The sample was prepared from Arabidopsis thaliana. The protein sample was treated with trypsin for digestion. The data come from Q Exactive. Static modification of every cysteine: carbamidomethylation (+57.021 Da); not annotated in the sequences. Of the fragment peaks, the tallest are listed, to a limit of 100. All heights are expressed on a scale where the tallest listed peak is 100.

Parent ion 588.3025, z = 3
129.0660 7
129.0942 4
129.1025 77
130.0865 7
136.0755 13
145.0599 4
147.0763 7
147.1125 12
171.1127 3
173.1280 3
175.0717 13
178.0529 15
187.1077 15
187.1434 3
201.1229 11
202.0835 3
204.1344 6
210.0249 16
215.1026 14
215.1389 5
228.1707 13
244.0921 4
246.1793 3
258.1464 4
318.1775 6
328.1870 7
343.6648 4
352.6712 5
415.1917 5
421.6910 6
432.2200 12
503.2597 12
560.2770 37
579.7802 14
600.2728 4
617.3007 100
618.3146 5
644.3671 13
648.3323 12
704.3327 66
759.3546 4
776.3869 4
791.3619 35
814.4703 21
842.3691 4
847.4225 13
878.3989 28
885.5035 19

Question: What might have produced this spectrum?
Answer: VKLTSDLGASSSGGANNGK (almost certain, 99%)

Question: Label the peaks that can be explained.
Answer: 129.0660 [GA internal] | 129.1025 [y1-H2O] | 130.0865 [y1-NH3] | 145.0599 [SG internal] | 147.0763 [SS-CO internal] | 147.1125 [y1] | 171.1127 [LG internal] | 175.0717 [SS internal] | 187.1077 [y2-NH3] | 187.1434 [LT-CO internal] | 202.0835 [SGG internal] | 204.1344 [y2] | 215.1389 [LT internal] | 228.1707 [b2] | 318.1775 [y3] | 343.6648 [y8-H2O++] | 352.6712 [y8++] | 415.1917 [y4-NH3] | 432.2200 [y4] | 503.2597 [y5] | 560.2770 [y6] | 600.2728 [y7-NH3] | 617.3007 [y7] | 644.3671 [b6] | 704.3327 [y8] | 759.3546 [y17-H2O++] | 791.3619 [y9] | 814.4703 [b8] | 878.3989 [y10] | 885.5035 [b9]
Likely interfering peptide: DVIAQAQSGTGK, charge 2, m/z 587.81; its peaks: 215.1026 [b2] | 328.1870 [b3] | 648.3323 [y7] | 776.3869 [y8] | 847.4225 [y9]